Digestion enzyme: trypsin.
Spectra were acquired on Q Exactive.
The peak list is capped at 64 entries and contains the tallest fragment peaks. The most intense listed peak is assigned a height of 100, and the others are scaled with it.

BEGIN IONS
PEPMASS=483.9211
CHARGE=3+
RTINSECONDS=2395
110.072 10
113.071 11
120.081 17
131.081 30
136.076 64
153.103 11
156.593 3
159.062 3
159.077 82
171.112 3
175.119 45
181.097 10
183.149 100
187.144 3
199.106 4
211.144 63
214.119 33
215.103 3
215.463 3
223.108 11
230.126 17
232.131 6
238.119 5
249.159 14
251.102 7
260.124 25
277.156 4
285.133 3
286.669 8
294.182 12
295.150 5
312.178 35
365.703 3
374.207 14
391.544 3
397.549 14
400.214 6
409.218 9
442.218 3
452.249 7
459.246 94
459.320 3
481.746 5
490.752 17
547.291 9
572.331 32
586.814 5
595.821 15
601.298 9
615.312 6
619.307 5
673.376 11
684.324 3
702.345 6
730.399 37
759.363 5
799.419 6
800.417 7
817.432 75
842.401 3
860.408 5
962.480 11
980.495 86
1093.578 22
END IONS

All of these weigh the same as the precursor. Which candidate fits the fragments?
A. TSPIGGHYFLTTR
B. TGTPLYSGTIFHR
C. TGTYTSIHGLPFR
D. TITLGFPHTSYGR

B.

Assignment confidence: 99%
Fragment annotation:
183.15,PL-CO internal
459.25,y3
980.50,y8
159.08,b2
817.43,y7
136.08,imm Y
211.14,PL internal
175.12,y1
730.40,y6
312.18,y2
572.33,y4
131.08,a2
260.12,b3
1093.58,y9
120.08,imm F
230.13,y3^2
490.75,y8^2
595.82,y10^2
249.16,LY-CO internal
374.21,PLY internal
397.55,y10^3
673.38,y5
962.48,y8-H2O
223.11,YS-CO internal
110.07,imm H
181.10,TP-H2O internal
547.29,y9^2
409.22,y7^2
286.67,y4^2
452.25,b5-H2O
251.10,YS internal
232.13,a3
702.35,b7-H2O
799.42,y7-H2O
615.31,b6-H2O
400.21,y7-H2O^2
481.75,y8-H2O^2
759.36,b8-H2O
619.31,PLYSGT internal
586.81,y10-H2O^2
860.41,b9-H2O
295.15,y2-NH3
199.11,TP internal
277.16,LY internal
442.22,y3-NH3
171.11,TP-CO internal
365.70,y6^2
285.13,FH internal
156.59,y2^2